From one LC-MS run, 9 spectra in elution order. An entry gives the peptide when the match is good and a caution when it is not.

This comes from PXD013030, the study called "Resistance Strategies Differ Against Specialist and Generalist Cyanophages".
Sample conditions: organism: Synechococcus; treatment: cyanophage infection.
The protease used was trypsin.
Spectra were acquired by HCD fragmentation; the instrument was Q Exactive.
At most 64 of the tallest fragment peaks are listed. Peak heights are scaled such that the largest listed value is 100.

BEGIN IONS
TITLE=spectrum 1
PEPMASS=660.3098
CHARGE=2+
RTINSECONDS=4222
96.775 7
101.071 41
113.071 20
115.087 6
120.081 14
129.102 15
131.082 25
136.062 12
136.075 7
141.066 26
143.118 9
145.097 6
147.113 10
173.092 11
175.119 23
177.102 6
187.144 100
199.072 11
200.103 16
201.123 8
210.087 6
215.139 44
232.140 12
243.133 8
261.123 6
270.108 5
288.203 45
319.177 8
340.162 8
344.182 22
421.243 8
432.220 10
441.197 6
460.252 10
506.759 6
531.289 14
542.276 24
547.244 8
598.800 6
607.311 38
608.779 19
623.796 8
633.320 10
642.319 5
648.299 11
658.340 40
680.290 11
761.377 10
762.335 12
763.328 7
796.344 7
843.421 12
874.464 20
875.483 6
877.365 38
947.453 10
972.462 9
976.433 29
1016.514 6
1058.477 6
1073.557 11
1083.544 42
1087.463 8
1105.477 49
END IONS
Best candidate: TIEVN(+0.98)NTDAEGR
Estimated probability: 70%
Runners-up: TIEVNN(+0.98)TDAEGR, probability 25%
Same sequence; the site is what is uncertain.
Labelled peaks (first sequence):
175.119	y_1+ +R
232.140	y_2+ +G
432.220	y_4+ +AE
547.244	y_5+ +D
648.299	y_6+ +T
762.335	y_7+ +N
877.365	y_8+ +N(+0.98)
976.433	y_9+ +V
1105.477	y_10+ +E
215.139	b_2+ +TI
344.182	b_3+ +E
1087.463	y_10-H2O+
187.144	a_2+

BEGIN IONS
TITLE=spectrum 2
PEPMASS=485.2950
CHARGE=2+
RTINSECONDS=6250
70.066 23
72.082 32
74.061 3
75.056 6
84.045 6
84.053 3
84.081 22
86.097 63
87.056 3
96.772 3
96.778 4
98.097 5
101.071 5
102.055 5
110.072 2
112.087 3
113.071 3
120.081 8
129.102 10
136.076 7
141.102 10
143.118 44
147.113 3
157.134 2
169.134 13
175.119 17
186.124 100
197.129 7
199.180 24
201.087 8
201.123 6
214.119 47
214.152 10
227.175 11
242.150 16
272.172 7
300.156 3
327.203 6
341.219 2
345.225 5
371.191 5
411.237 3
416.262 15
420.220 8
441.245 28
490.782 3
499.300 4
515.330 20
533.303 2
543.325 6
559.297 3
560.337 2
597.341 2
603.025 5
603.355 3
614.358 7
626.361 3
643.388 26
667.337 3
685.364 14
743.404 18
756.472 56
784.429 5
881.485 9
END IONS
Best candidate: (+57.02)-GVLQVAAVR
Estimated probability: 65%
Runners-up: anything else, probability 35%
Labelled peaks:
175.119	y_1+ +R
345.225	y_3+ +AV
416.262	y_4+ +A
515.330	y_5+ +V
643.388	y_6+ +Q
756.472	y_7+ +L
214.119	b_2+ +(+57.02)-GV
327.203	b_3+ +L
626.361	y_6-NH3+
87.056	a_1+
186.124	a_2+
242.150	int LQ
341.219	int VLQ
72.082	immonium V
84.045	immonium Q-NH3
86.097	immonium L/I
101.071	immonium Q
112.087	immonium R-NH3

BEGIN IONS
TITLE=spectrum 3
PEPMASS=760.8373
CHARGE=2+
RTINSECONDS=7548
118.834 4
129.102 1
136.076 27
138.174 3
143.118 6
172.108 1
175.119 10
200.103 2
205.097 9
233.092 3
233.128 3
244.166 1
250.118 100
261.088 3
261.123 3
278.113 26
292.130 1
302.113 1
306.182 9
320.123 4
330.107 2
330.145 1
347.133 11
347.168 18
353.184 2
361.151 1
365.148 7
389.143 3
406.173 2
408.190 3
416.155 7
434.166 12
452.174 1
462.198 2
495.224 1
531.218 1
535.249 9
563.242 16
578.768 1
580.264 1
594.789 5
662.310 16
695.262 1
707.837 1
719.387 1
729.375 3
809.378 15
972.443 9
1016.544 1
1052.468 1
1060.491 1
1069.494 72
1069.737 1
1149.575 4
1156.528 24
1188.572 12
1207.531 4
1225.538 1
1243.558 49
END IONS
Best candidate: (+57.02)-GYSSPYFVTDGDR
Estimated probability: 60%
Runners-up: anything else, probability 40%
Labelled peaks:
175.119	y_1+ +R
347.168	y_3+ +GD
462.198	y_4+ +D
563.242	y_5+ +T
662.310	y_6+ +V
809.378	y_7+ +F
972.443	y_8+ +Y
1069.494	y_9+ +P
535.249	y_9++
1156.528	y_10+ +S
578.768	y_10++
1243.558	y_11+ +S
278.113	b_2+ +(+57.02)-GY
365.148	b_3+ +S
452.174	b_4+ +S
330.145	y_3-NH3+
1052.468	y_9-NH3+
1225.538	y_11-H2O+
347.133	b_3-H2O+
434.166	b_4-H2O+
531.218	b_5-H2O+
250.118	a_2+
233.128	int PY-CO
261.123	int PY
408.190	int PYF
495.224	int SPYF
136.076	immonium Y

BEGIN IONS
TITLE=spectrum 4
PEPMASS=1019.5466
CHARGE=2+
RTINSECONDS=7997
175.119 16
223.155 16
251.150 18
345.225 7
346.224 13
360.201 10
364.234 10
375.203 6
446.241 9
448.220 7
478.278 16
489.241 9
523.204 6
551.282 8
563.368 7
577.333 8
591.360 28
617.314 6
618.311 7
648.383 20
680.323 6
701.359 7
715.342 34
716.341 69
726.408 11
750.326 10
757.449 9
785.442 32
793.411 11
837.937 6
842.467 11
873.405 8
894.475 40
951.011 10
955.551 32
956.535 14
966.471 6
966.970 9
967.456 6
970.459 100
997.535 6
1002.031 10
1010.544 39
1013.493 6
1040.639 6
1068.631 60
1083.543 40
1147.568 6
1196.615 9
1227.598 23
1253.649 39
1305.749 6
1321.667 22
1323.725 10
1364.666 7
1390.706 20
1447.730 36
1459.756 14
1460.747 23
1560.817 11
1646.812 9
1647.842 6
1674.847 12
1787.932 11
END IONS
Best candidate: not identified

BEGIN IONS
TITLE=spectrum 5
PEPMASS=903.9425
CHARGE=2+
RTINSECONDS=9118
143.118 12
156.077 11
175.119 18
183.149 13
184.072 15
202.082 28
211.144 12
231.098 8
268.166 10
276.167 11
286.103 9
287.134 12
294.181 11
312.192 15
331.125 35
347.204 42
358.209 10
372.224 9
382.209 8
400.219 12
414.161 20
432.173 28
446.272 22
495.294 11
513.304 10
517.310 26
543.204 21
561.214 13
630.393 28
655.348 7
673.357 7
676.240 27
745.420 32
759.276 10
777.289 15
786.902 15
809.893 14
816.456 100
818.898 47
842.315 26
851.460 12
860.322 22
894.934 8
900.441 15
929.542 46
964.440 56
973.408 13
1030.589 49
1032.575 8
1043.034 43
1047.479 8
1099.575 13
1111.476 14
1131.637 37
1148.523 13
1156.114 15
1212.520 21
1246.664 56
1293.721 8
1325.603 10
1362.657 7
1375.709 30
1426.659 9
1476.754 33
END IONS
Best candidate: (+57.02)-SGETEDTTIADLAVATR
Estimated probability: 75%
Runners-up: anything else, probability 25%
Labelled peaks:
175.119	y_1+ +R
276.167	y_2+ +T
347.204	y_3+ +A
446.272	y_4+ +V
517.310	y_5+ +A
630.393	y_6+ +L
745.420	y_7+ +D
816.456	y_8+ +A
929.542	y_9+ +I
1030.589	y_10+ +T
1131.637	y_11+ +T
1246.664	y_12+ +D
1375.709	y_13+ +E
1476.754	y_14+ +T
202.082	b_2+ +(+57.02)-SG
331.125	b_3+ +E
432.173	b_4+ +T
561.214	b_5+ +E
676.240	b_6+ +D
777.289	b_7+ +T
400.219	y_8-NH3++
184.072	b_2-H2O+
414.161	b_4-H2O+
543.204	b_5-H2O+
759.276	b_7-H2O+
860.322	b_8-H2O+
973.408	b_9-H2O+
894.934	prec-H2O++
231.098	int ET

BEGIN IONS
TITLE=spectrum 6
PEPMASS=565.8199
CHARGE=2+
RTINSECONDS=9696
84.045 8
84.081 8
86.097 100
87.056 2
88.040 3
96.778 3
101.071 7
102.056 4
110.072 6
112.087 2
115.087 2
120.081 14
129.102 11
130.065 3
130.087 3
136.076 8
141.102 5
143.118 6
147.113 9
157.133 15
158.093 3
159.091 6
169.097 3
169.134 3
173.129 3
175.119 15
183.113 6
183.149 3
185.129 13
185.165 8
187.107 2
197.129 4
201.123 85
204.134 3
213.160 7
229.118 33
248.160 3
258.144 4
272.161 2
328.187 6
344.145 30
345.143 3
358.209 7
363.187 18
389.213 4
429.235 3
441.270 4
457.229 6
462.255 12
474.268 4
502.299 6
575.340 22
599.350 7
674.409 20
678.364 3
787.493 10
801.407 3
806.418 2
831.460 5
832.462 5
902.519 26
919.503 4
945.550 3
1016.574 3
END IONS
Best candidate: no confident match

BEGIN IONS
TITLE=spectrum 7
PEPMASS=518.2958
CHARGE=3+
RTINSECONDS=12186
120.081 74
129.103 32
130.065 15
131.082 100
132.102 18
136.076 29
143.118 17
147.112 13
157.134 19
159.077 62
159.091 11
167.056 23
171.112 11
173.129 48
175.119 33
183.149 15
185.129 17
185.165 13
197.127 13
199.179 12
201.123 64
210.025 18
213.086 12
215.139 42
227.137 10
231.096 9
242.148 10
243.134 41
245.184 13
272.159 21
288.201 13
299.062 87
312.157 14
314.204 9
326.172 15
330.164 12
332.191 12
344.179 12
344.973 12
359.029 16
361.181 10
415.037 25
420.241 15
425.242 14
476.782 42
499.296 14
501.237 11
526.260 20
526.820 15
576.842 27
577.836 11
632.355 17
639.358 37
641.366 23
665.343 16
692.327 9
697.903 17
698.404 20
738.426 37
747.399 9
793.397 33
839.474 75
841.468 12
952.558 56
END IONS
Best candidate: SALETVLTVLH(+57.02)AGGK
Estimated probability: 75%
Runners-up: anything else, probability 25%
Labelled peaks:
147.112	y_1+ +K
131.082	y_3++ +GG
332.191	y_4+ +A
639.358	y_6+ +LH(+57.02)
738.426	y_7+ +V
839.474	y_8+ +T
420.241	y_8++
952.558	y_9+ +L
476.782	y_9++
576.842	y_11++ +TV
641.366	y_12++ +E
697.903	y_13++ +L
159.077	b_2+ +SA
272.159	b_3+ +L
129.103	y_1-H2O+
632.355	y_12-H2O++
312.157	int ETV-H2O
326.172	int LET-H2O
330.164	int ETV
344.179	int LET
698.404	y_13++ 13C

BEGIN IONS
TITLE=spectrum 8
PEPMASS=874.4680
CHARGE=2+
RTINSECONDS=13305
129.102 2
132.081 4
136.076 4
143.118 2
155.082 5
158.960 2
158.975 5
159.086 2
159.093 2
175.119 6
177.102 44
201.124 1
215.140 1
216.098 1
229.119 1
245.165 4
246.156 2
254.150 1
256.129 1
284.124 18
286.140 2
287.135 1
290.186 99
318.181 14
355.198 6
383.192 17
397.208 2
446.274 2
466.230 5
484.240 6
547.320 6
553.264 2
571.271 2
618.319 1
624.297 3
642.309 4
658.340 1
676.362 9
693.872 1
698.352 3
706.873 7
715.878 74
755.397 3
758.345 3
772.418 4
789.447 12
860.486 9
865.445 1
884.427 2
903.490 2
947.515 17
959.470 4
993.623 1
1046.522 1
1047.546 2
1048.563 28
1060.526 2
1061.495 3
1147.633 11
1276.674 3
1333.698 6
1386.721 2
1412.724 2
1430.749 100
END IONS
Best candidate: (+57.02)-FLPGEVTSAIETSLAR
Estimated probability: 70%
Runners-up: anything else, probability 30%
Labelled peaks:
175.119	y_1+ +R
246.156	y_2+ +A
446.274	y_4+ +SL
547.320	y_5+ +T
676.362	y_6+ +E
789.447	y_7+ +I
860.486	y_8+ +A
947.515	y_9+ +S
1048.563	y_10+ +T
1147.633	y_11+ +V
1276.674	y_12+ +E
1333.698	y_13+ +G
1430.749	y_14+ +P
715.878	y_14++
772.418	y_15++ +L
318.181	b_2+ +(+57.02)-FL
706.873	y_14-H2O++
177.102	a_1+
290.186	a_2+
155.082	int PG
201.124	int VT
229.119	int EV
284.124	int PGE
286.140	int GEV
383.192	int PGEV
397.208	int LPGE
484.240	int PGEVT
571.271	int PGEVTS

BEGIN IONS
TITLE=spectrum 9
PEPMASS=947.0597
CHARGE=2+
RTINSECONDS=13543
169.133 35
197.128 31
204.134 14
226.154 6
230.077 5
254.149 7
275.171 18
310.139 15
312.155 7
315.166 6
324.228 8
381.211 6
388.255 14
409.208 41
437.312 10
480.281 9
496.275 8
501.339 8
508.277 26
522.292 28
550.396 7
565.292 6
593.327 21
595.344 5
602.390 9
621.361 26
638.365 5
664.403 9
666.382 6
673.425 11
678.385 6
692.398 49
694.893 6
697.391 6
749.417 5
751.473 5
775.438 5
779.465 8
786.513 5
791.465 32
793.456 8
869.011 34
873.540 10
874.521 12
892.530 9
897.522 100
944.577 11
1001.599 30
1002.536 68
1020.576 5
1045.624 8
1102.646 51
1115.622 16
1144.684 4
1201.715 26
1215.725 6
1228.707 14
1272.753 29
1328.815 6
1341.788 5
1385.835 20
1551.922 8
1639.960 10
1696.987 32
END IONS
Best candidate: none found